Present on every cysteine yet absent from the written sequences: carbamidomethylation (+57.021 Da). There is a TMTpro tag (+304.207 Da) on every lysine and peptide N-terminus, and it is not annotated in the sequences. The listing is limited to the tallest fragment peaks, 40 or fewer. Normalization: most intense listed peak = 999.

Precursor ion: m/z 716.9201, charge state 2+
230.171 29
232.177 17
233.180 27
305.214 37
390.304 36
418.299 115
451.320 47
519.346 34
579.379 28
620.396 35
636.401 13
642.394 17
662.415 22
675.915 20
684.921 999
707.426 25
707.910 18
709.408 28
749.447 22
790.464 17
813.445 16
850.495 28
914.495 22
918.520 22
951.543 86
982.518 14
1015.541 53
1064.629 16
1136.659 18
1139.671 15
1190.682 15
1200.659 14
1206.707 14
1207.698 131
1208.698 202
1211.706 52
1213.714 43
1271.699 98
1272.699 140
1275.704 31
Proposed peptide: ITTSM[Oxidation]QK (confidence 99%)
Mods: oxidation on M5
Elemental formula: C49[13C]14H111N11[15N]4O19S
Matched intensity: 64%
Backbone bonds with an ion: 6 of 6
Species: Mus musculus
Observed mass: 1431.826 Da
Order not fixed by the main ion series: none
Assigned peaks:
451.32  y1
579.38  y2
813.45  y4
914.50  y5
1015.54  y6
418.30  b1
519.35  b2
620.40  b3
707.43  b4
982.52  b6
662.42  y3-CH4SO
749.45  y4-CH4SO
850.50  y5-CH4SO
951.54  y6-CH4SO
790.46  b5-CH4SO
918.52  b6-CH4SO
390.30  a1
684.92  p-CH4SO²⁺
707.91  p-H2O²⁺
305.21  cleaved tag

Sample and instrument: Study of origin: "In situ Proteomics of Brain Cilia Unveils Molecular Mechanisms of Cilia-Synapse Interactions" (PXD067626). The sample derives from Mus musculus. Recorded for this sample: extract: streptavidin-enriched biotinylated proteins; fraction: fraction 9. The peptides come from proteins digested with trypsin. Frag. method: HCD.